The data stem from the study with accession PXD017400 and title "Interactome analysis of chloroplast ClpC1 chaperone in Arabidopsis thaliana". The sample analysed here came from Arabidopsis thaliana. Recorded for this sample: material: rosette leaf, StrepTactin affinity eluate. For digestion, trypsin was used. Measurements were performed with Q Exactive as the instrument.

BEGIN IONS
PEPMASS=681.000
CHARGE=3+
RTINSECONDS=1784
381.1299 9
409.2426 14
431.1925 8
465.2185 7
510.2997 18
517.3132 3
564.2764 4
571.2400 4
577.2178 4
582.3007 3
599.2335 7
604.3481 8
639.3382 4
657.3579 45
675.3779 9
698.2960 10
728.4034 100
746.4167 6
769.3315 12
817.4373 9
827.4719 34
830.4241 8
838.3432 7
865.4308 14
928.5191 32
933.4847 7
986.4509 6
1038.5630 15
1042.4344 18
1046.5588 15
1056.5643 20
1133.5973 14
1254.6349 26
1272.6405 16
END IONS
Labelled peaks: 409.2426: y3, 510.2997: y4, 639.3382: y5-H2O, 657.3579: y5, 698.2960: b6, 728.4034: y6, 769.3315: b7, 827.4719: y7, 838.3432: b8-H2O, 928.5191: y8, 1038.5630: y10-H2O, 1042.4344: b10, 1056.5643: y10, 1254.6349: y12-H2O, 1272.6405: y12
Likeliest peptide: AVGYC(+57.02)FASEGATVAFTYVK (0.90)
Elemental formula: C94H137N21O28S | Share of listed intensity explained: 72% | Bond coverage: 10 of 18 | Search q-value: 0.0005 | Precursor neutral mass: 2039.978 Da | Order not fixed by the main ion series: A1-F6, S8-E9, Y17-K19